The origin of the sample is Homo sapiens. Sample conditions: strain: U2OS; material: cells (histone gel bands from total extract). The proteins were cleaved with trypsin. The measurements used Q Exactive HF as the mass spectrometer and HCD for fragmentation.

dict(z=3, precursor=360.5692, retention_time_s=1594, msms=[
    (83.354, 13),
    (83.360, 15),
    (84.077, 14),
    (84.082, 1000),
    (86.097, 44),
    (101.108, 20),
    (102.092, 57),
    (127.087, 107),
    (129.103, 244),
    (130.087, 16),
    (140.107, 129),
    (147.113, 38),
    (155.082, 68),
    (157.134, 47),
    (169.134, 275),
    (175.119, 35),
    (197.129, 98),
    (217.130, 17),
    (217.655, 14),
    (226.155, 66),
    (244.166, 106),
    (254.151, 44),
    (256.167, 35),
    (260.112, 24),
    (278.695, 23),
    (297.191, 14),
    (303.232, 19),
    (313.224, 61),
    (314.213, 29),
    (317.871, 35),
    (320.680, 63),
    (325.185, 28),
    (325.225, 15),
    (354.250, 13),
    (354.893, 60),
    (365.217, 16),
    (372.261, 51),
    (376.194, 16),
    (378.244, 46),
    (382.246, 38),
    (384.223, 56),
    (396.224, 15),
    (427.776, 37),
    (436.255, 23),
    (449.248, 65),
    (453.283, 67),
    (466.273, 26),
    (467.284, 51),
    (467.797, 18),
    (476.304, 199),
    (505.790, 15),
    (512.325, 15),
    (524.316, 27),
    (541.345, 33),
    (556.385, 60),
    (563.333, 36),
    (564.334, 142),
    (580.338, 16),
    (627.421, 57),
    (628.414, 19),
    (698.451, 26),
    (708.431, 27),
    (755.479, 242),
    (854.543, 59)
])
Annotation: y1 +K 147.11, y2 +P 244.17, y3 +K 372.26, y4 +K[Propionyl] 556.39, y4 2+ 278.70, y5 +A 627.42, y5 2+ 314.21, y6 +A 698.45, y7 +G 755.48, y7 2+ 378.24, y8 +V 854.54, y8 2+ 427.78, y9 2+ +P 476.30, y9 3+ 317.87, b2 +KP 226.16, b3 +V 325.23, b4 +G 382.25, b5 +A 453.28, b6 +A 524.32, b7 +K[Propionyl] 708.43, y1-H2O 129.10, y1-NH3 130.09, y3-H2O 354.25, y9-NH3 2+ 467.80, b4-NH3 365.22, b5-NH3 436.26, b6-NH3 2+ 254.15, a1 101.11, p-NH3 3+ 354.89, internal PVGA 325.19, internal GAAK[Propionyl] 384.22, internal PVGAA 396.22, Imm-K-NH3 84.08
Proposed peptides:
1. KPVGAAK[Propionyl]KPK | 0.90
Elemental formula: C50H90N14O12
Theoretical neutral mass: 1078.6863 Da
Precursor error: -0.5 ppm
Share of listed intensity explained: 64%
Bonds covered: 9 of 9
Protein match: Histone H1.2 (H1-2, P16403)
Protein positions: 130-139
Organism: Homo sapiens
Precursor neutral mass: 1078.686 Da